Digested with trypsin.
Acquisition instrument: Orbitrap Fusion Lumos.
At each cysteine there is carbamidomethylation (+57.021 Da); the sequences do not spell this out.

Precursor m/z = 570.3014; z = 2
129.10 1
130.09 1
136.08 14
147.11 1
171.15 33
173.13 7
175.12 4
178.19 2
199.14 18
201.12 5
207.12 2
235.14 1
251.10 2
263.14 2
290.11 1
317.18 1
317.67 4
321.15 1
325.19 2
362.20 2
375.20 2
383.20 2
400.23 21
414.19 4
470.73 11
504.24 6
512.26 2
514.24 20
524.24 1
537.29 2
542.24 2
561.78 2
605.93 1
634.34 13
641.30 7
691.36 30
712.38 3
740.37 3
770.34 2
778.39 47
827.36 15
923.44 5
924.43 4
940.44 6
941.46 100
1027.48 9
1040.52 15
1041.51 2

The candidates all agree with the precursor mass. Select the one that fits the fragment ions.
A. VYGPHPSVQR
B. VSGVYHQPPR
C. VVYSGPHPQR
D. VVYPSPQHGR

Selected: C, VVYSGPHPQR. Count of matched b and y ions: 4 for A, 4 for B, 12 for C and 6 for D.

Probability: 99%
Peak identities: imm Y (136.08), a2 (171.15), y1 (175.12), b2 (199.14), int VY-CO (235.14), int YS (251.10), int VY (263.14), y5++ (317.67), b3 (362.20), y3-NH3 (383.20), y3 (400.23), y4 (537.29), p-NH3++ (561.78), y5 (634.34), y6 (691.36), a7 (712.38), b7 (740.37), y7 (778.39), y8-H2O (923.44), y8-NH3 (924.43), y8 (941.46), y9 (1040.52)